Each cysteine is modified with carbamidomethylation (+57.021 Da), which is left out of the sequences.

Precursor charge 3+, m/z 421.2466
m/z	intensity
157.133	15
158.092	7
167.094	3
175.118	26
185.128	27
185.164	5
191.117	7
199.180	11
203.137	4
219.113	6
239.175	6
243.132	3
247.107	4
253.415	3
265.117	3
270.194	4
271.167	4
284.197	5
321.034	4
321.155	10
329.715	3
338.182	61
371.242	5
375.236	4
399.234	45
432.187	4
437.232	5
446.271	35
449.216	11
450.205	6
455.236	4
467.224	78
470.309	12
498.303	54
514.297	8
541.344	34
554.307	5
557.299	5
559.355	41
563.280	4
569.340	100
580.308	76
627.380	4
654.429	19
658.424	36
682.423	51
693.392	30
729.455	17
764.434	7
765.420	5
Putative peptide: RIEVALIEYR, probability 0.99
Modifications: none | Formula: C57H96N16O16 | Calculated mass: 1260.7190 Da | Precursor error: -0.8 ppm | Share of listed intensity explained: 74% | Bonds covered: 8 of 9 | Residues the ladder does not order: R1-I2
Fragment ions:
157.133	15	int(AL-CO)
158.092	7	y1-NH3+
167.094	3	none
175.118	26	y1+
185.128	27	int(AL)
185.164	5	none
191.117	7	b3-H2O++
199.180	11	none
203.137	4	none
219.113	6	none
239.175	6	none
243.132	3	int(IE)
247.107	4	none
253.415	3	none
265.117	3	none
270.194	4	b2+
271.167	4	none
284.197	5	int(VAL)
321.034	4	none
321.155	10	y2-NH3+
329.715	3	none
338.182	61	y2+
371.242	5	a3+
375.236	4	none
399.234	45	b3+
432.187	4	none
437.232	5	none
446.271	35	none
449.216	11	y3-H2O+
450.205	6	none
455.236	4	none
467.224	78	y3+
470.309	12	a4+
498.303	54	b4+
514.297	8	none
541.344	34	a5+
554.307	5	none
557.299	5	none
559.355	41	none
563.280	4	y4-NH3+
569.340	100	b5+
580.308	76	y4+
627.380	4	none
654.429	19	a6+
658.424	36	none
682.423	51	b6+
693.392	30	y5+
729.455	17	none
764.434	7	y6+
765.420	5	none

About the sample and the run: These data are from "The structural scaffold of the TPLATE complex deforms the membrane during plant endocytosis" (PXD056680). Sampled organism(s): Arabidopsis thaliana. Purified TPLATE complex crosslinked with DSSO in solution, reduced, alkylated, Trypsin/LysC digested; nanoLC on 50 cm μPAC C18 column, Orbitrap Fusion Lumos data-dependent acquisition with stepped HCD. Cleavage enzyme: trypsin.